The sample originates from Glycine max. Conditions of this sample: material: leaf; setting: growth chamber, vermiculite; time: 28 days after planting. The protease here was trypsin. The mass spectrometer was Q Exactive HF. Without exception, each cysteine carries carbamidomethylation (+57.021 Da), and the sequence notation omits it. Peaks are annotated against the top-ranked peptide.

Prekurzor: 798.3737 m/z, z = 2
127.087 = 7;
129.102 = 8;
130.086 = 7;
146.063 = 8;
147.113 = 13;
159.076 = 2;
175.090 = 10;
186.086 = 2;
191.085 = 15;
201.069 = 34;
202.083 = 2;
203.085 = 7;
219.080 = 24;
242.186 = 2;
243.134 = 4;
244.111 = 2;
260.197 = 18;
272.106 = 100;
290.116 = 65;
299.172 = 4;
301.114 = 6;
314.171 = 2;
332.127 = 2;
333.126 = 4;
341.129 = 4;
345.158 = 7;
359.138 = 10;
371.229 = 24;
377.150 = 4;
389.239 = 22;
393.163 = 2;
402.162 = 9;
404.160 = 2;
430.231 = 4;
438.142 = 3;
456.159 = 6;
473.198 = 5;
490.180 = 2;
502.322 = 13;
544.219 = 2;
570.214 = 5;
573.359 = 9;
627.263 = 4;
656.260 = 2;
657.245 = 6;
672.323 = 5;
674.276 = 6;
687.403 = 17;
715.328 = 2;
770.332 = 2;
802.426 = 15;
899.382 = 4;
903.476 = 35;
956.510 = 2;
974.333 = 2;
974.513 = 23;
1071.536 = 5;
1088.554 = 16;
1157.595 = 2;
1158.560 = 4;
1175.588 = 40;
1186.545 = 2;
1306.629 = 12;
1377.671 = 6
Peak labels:
- 147.113: y1 +K
- 260.197: y2 +L
- 389.239: y3 +E
- 502.322: y4 +I
- 573.359: y5 +A
- 687.403: y6 +N
- 802.426: y7 +D
- 903.476: y8 +T
- 974.513: y9 +A
- 1088.554: y10 +N
- 1175.588: y11 +S
- 1306.629: y12 +M
- 1377.671: y13 +A
- 219.080: b2 +MS
- 290.116: b3 +A
- 129.102: y1-H2O
- 130.086: y1-NH3
- 242.186: y2-H2O
- 371.229: y3-H2O
- 956.510: y9-H2O
- 1071.536: y10-NH3
- 1158.560: y11-NH3
- 201.069: b2-H2O
- 272.106: b3-H2O
- 490.180: b5-H2O
- 191.085: a2
- 159.076: internal SA
- 175.090: internal AM-CO
- 186.086: internal NA
- 202.083: internal SN
- 203.085: internal AM
- 243.134: internal IE
- 299.172: internal NAI
- 301.114: internal DNA
- 314.171: internal AIE
- 377.150: internal SAMS
- 402.162: internal NATD
- 404.160: internal AMSN
ID: MSAMSNATDNAIELK, probability 99%
Modifications: none
Intensity explained: 84%
Cleavages seen: 13 of 14
Observed mass: 1594.733 Da
Residues whose order the peaks leave open: M1-S2